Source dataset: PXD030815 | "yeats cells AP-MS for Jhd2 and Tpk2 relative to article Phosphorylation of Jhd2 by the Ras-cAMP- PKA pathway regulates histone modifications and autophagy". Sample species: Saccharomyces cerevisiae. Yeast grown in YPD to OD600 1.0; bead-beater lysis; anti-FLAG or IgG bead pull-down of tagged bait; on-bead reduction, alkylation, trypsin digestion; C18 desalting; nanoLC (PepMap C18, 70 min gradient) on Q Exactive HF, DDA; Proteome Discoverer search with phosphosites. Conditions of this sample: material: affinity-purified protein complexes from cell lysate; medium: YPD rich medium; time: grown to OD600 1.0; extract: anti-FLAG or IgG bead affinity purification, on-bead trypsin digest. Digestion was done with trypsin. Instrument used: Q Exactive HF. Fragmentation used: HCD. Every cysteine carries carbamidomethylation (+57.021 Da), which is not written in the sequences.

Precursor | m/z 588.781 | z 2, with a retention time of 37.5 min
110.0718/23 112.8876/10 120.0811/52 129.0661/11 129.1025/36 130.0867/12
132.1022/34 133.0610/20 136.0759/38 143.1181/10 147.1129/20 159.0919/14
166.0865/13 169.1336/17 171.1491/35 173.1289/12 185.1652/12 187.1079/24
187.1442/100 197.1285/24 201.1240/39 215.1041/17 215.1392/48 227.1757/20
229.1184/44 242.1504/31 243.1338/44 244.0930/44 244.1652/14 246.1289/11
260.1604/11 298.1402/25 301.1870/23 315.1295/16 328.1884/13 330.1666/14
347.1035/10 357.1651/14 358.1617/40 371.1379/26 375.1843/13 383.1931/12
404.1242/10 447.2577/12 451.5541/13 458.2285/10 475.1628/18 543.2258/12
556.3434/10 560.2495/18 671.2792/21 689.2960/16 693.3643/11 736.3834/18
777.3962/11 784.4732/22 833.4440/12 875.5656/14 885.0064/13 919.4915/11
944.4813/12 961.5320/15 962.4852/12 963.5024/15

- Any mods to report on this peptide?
  None.

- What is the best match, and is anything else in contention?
  AGGECITLDQL [confident]

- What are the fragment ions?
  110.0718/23[n/a] 112.8876/10[n/a] 120.0811/52[n/a] 129.0661/11[b2] 129.1025/36[n/a] 130.0867/12[n/a]
132.1022/34[y1] 133.0610/20[n/a] 136.0759/38[n/a] 143.1181/10[n/a] 147.1129/20[n/a] 159.0919/14[n/a]
166.0865/13[n/a] 169.1336/17[n/a] 171.1491/35[n/a] 173.1289/12[n/a] 185.1652/12[n/a] 187.1079/24[n/a]
187.1442/100[n/a] 197.1285/24[n/a] 201.1240/39[n/a] 215.1041/17[n/a] 215.1392/48[n/a] 227.1757/20[n/a]
229.1184/44[n/a] 242.1504/31[y2-H2O] 243.1338/44[y2-NH3] 244.0930/44[n/a] 244.1652/14[n/a] 246.1289/11[n/a]
260.1604/11[y2] 298.1402/25[n/a] 301.1870/23[n/a] 315.1295/16[b4] 328.1884/13[n/a] 330.1666/14[n/a]
347.1035/10[n/a] 357.1651/14[n/a] 358.1617/40[y3-NH3] 371.1379/26[n/a] 375.1843/13[y3] 383.1931/12[n/a]
404.1242/10[n/a] 447.2577/12[n/a] 451.5541/13[n/a] 458.2285/10[n/a] 475.1628/18[b5] 543.2258/12[n/a]
556.3434/10[n/a] 560.2495/18[n/a] 671.2792/21[b7-H2O] 689.2960/16[b7] 693.3643/11[n/a] 736.3834/18[n/a]
777.3962/11[n/a] 784.4732/22[n/a] 833.4440/12[n/a] 875.5656/14[n/a] 885.0064/13[n/a] 919.4915/11[n/a]
944.4813/12[n/a] 961.5320/15[n/a] 962.4852/12[n/a] 963.5024/15[n/a]

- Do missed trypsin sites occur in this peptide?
  Missed cleavages: none.

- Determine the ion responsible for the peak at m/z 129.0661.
  The annotation at m/z 129.0661 is b2, which stands for the first 2 residues (AG), charge 1+.